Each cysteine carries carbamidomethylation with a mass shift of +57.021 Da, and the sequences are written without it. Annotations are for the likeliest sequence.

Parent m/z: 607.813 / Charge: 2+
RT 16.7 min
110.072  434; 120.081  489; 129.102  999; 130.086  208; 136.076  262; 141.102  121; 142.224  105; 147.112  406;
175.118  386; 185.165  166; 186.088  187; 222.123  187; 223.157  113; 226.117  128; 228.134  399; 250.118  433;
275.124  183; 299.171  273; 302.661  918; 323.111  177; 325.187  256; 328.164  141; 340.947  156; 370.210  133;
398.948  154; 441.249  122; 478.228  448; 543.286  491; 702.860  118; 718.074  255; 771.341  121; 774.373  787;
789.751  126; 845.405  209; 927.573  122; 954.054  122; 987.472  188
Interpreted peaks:
175.118 → y(1) +R
774.373 → y(6)
845.405 → y(7) +A
987.472 → y(9) +AA
228.134 → b(2) +LN
299.171 → b(3) +A
370.210 → b(4) +A
441.249 → b(5) +A
120.081 → imm F
Suggested sequence: LNAAAPEFT[+27.9949]PR
Est. probability: 0.80
Lower-ranked matches: other 0.20
Neutral mass: 1213.611 Da

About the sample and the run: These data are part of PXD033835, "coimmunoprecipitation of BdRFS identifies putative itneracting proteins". Sample species: Brachypodium distachyon. Proteolytic enzyme: trypsin. Which instrument and fragmentation? Q Exactive HF and HCD.